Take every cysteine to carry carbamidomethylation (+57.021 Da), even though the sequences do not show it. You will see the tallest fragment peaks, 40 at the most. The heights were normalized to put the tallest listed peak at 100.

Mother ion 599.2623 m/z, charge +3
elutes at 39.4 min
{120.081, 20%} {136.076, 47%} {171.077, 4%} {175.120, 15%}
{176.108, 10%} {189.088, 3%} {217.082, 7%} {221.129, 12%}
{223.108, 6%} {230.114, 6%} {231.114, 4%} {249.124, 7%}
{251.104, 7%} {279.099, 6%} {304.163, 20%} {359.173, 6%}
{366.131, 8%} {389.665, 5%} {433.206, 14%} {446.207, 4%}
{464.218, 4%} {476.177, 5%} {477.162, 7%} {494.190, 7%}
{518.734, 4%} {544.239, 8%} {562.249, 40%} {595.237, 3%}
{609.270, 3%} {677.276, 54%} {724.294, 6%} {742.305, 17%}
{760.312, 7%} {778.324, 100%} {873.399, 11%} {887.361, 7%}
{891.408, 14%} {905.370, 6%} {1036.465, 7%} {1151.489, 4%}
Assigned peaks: y6 778.324 | y5 677.276 | Imm-Y 136.076 | y4 562.249 | Imm-F 120.081 | y2 304.163 | b6 742.305 | y1 175.120 | y3 433.206 | y7 891.408 | a2 221.129 | y7-18 873.399 | y4-18 544.239 | int(SYD) 366.131 | int(TD) 217.082 | int(SY) 251.104 | b7-18 887.361 | int(QSYD) 494.190 | y6-18 760.312 | y8-18 1036.465 | b2 249.124 | int(YD) 279.099 | b6-18 724.294 | int(SY-28) 223.108 | b7 905.370 | int(TQ) 230.114 | b3-18 359.173 | y6^2 389.665 | b2-18 231.114 | y7^2 446.207 | y8-18^2 518.734 | b4 464.218 | y9-18 1151.489 | b5-18 609.270 | int(TD-28) 189.088
Putative IDs:
- FTQSYDYLTDEEER (0.99)
Chemical formula: C78H110N18O31
Cleavages seen: 10 of 13
Taxon: Homo sapiens
Stretches of unproven order: F1-T2, Q3-S4, Y5-D6

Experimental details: Biological source: Homo sapiens. Protease used: trypsin. Fragmentation technique: HCD.